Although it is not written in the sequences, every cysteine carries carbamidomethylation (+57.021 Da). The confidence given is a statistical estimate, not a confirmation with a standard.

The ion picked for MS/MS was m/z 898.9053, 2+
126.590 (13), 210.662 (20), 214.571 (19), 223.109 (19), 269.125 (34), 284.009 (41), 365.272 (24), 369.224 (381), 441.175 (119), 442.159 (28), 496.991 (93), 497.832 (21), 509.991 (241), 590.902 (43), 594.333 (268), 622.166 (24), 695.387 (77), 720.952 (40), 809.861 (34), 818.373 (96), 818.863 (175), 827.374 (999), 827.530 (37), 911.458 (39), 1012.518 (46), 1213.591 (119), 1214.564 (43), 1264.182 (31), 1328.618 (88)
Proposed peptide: (ac)-TPGNGDGGSTSETPQPPR
P(correct): 90%
PTMs: acetylation on the N-terminus
Elemental formula: C72H113N23O31
Calculated mass: 1795.7973 Da
Error: -0.7 ppm
Matched intensity: 77%
Bond coverage: 8 of 17
Observed mass: 1795.796 Da
Fragment ions: {"b2-H2O": 223.109, "PGN internal": 269.125, "y3": 369.224, "PGNGD internal": 441.175, "y5": 594.333, "y6": 695.387, "y17-H2O^2": 818.373, "y17-NH3^2": 818.863, "y17^2": 827.374, "y8": 911.458, "y9": 1012.518, "y12": 1213.591, "y13": 1328.618}

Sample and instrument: Species: Homo sapiens. The proteins were cleaved with trypsin. Fragmented by HCD.